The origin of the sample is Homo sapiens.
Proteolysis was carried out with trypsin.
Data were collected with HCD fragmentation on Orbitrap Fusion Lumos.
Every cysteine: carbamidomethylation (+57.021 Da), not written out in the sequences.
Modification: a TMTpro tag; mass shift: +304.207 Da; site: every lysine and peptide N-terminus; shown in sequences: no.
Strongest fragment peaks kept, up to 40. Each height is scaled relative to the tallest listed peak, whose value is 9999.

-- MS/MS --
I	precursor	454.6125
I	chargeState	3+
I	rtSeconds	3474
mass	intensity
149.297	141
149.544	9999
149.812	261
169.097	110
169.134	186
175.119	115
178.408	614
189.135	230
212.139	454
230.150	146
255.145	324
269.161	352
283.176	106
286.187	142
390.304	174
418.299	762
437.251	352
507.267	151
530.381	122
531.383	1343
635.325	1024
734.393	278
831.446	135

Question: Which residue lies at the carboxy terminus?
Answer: R = arginine.

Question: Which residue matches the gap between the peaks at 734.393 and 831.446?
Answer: Measured gap 97.053 versus residue mass 97.053: a match to proline (P).

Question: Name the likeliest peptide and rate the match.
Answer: ILPVGAANFR
Assignment confidence: firm

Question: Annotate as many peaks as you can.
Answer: 175.119 y1, 507.267 y4, 635.325 y6, 734.393 y7, 831.446 y8, 418.299 b1, 531.383 b2, 390.304 a1

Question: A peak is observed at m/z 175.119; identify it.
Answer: What appears at m/z 175.119 is y1, namely the last residue (R), charge 1+.